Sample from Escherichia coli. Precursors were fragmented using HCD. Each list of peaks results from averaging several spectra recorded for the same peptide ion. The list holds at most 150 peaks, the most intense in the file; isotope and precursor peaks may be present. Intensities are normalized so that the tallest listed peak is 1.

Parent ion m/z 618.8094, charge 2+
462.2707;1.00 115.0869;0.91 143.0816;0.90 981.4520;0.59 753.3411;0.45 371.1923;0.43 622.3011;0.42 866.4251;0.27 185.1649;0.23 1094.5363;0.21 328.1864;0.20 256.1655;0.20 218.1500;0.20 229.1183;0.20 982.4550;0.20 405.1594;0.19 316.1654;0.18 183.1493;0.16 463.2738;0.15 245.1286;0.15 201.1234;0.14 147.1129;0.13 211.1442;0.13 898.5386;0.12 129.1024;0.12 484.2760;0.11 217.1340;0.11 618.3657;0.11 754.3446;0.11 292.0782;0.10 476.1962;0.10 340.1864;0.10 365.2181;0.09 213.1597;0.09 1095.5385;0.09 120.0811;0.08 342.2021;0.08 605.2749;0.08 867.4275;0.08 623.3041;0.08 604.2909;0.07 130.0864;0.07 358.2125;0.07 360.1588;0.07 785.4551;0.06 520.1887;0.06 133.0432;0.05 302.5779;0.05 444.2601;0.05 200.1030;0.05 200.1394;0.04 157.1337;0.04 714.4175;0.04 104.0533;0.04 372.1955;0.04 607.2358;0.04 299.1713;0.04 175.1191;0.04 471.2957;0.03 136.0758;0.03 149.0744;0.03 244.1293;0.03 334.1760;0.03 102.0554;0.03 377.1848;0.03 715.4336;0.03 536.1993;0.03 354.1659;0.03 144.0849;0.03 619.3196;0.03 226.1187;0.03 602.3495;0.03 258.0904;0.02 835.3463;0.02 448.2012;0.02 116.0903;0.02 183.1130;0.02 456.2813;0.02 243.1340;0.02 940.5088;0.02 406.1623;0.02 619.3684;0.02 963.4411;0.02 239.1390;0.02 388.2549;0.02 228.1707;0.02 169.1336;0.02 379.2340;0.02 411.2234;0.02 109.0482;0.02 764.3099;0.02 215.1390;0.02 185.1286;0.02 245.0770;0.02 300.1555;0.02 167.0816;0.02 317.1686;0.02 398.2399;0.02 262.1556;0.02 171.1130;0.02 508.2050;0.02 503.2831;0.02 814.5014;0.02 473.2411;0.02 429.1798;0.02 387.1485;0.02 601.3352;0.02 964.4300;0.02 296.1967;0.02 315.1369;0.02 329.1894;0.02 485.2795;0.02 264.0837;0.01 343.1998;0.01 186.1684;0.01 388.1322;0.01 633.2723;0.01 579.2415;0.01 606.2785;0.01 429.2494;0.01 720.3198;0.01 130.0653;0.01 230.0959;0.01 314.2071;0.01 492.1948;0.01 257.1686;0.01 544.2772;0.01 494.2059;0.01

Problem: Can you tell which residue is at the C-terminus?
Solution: Lysine, K.

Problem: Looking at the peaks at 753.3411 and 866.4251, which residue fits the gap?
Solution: The separation is 113.0840, consistent with leucine or isoleucine (L/I) at residue mass 113.0841.

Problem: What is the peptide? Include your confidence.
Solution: [Carbamyl]-VIDLMC[Carbamidomethyl]PFAK [0.99]

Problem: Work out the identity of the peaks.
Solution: 147.1129 = y1 | 218.1500 = y2 | 365.2181 = y3 | 462.2707 = y4 | 622.3011 = y5 | 753.3411 = y6 | 866.4251 = y7 | 981.4520 = y8 | 1094.5363 = y9 | 143.0816 = b1 | 256.1655 = b2 | 371.1923 = b3 | 484.2760 = b4 | 129.1024 = y1-H2O | 130.0864 = y1-NH3 | 200.1394 = y2-H2O | 201.1234 = y2-NH3 | 444.2601 = y4-H2O | 605.2749 = y5-NH3 | 963.4411 = y8-H2O | 964.4300 = y8-NH3 | 115.0869 = a1 | 228.1707 = a2 | 343.1998 = a3 | 456.2813 = a4 | 217.1340 = int(LM-CO) | 229.1183 = int(ID) | 230.0959 = int(C[Carbamidomethyl]P-CO) | 245.1286 = int(LM) | 258.0904 = int(C[Carbamidomethyl]P) | 264.0837 = int(MC[Carbamidomethyl]-CO) | 292.0782 = int(MC[Carbamidomethyl]) | 316.1654 = int(PFA) | 342.2021 = int(IDL) | 360.1588 = int(DLM) | 405.1594 = int(LMC[Carbamidomethyl]) | 473.2411 = int(IDLM) | 476.1962 = int(C[Carbamidomethyl]PFA) | 520.1887 = int(DLMC[Carbamidomethyl]) | 536.1993 = int(MC[Carbamidomethyl]PF) | 104.0533 = immonium M | 120.0811 = immonium F | 133.0432 = immonium C(cam) | 116.0903 = a1+i | 144.0849 = b1+i | 257.1686 = b2+i | 317.1686 = int(PFA)+i | 372.1955 = b3+i | 406.1623 = int(LMC[Carbamidomethyl])+i | 463.2738 = y4+i | 485.2795 = b4+i | 606.2785 = y5-NH3+i | 623.3041 = y5+i | 754.3446 = y6+i | 867.4275 = y7+i | 982.4550 = y8+i | 1095.5385 = y9+i

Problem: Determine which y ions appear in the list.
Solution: y1, y2, y3, y4, y5, y6, y7, y8 and y9.

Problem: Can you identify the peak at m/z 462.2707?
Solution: The peak at m/z 462.2707 is assigned to y4, which represents the last 4 residues (PFAK), charge 1+.

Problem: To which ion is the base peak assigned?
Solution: The m/z 462.2707 peak is y4, meaning the last 4 residues (PFAK), charge 1+.

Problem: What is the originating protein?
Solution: ATP synthase subunit beta (atpD, P0ABB4), residues 133 to 142.